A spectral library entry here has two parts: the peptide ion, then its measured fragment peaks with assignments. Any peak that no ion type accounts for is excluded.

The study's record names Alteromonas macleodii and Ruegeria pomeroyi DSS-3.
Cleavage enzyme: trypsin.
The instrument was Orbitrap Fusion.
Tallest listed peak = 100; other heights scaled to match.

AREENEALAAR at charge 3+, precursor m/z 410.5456
157.11	2	y1-H2O
157.13	9	internal AL-CO
158.09	14	y1-NH3
175.12	43	y1
185.13	9	internal AL
201.09	1	internal EA
211.12	13	b2-NH3
215.64	4	y4^2+
226.08	4	internal EN-H2O
228.15	7	b2
229.13	15	y2-NH3
244.09	2	internal EN
246.16	18	y2
256.17	4	internal ALA
286.15	2	internal RE
292.13	1	b5-NH3^2+
300.17	10	y3-NH3
300.64	3	b5^2+
317.19	84	y3
329.19	3	a3
340.16	2	b3-NH3
356.16	1	b6-H2O^2+
356.65	4	b6-NH3^2+
357.19	6	b3
365.16	6	b6^2+
392.17	2	b7-NH3^2+
412.27	1	y4-H2O
413.25	5	y4-NH3
430.28	100	y4
458.24	8	a4
468.22	2	b4-H2O
469.21	1	b4-NH3
486.23	20	b4
501.32	37	y5
572.28	5	a5
582.26	3	b5-H2O
583.25	7	b5-NH3
600.27	44	b5
612.35	2	y6-H2O
630.36	4	y6
701.32	25	a6
711.31	2	b6-H2O
712.29	9	b6-NH3
729.32	54	b6
772.36	7	a7
782.35	1	b7-H2O
783.33	9	b7-NH3
800.35	18	b7
How sure: firm

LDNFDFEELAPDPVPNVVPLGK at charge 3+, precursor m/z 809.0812
186.12	6	y2-H2O
201.12	4	a2
204.13	16	y2
229.12	2	b2
268.17	7	internal PLG
284.12	6	internal APD
310.14	16	internal PDP
311.17	30	internal VPN
313.19	5	internal NVV
317.22	5	y3
343.16	5	b3
377.15	5	internal DNF
396.26	6	y4-H2O
409.21	19	internal PDPV
410.24	16	internal VPNV
412.26	41	y8^2+
414.27	100	y4
492.17	3	internal DNFD
510.32	5	y10^2+
513.34	13	y5
605.26	6	b5
606.37	4	internal PVPNVV
612.41	6	y6
616.36	7	y12^2+
726.45	9	y7
752.32	2	b6
823.50	78	y8
993.39	7	b8-NH3
1010.41	14	b8
1019.63	15	y10
1123.50	5	b9
1177.52	5	b10-NH3
1194.54	9	b10
1231.70	13	y12
How sure: firm

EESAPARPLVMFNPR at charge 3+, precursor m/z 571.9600
158.09	5	y1-NH3
159.08	4	internal SA
169.10	4	internal AP
175.12	16	y1
185.16	4	internal LV-CO
213.16	4	internal LV
231.10	18	a2
241.08	15	b2-H2O
255.15	12	y2-NH3
259.09	9	b2
272.17	8	y2
325.20	11	internal PAR
328.11	18	b3-H2O
369.19	2	y3-NH3
386.21	6	y3
533.28	15	y4
535.34	6	internal PARPL
588.32	13	internal PLVMF
600.84	8	y10^2+
640.85	4	y11-NH3^2+
641.35	5	y11-NH3^2+ iso1
649.36	100	y11^2+
664.32	16	y5
684.88	10	y12^2+
728.40	44	y13^2+
763.39	5	y6
973.53	22	y8
1032.55	3	b10-H2O
1183.63	2	y10-NH3
How sure: firm

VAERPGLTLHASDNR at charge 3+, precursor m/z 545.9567
158.09	8	y1-NH3
171.11	7	b2
175.12	41	y1
272.14	19	y2-NH3
289.16	100	y2
350.16	40	y6^2+
411.16	12	internal HASD
456.26	12	b4
491.22	28	y4
540.28	4	parent-NH3^3+
544.24	4	y5-H2O
562.26	73	y5
573.32	4	b11^2+
590.80	6	y11^2+
591.30	7	y11^2+ iso1
610.33	4	b6
674.35	9	b13^2+
695.42	7	a7
699.31	36	y6
723.41	14	b7
768.90	12	y14^2+
796.47	8	a8
806.45	15	b8-H2O
824.46	26	b8
909.55	43	a9
937.54	45	b9
How sure: firm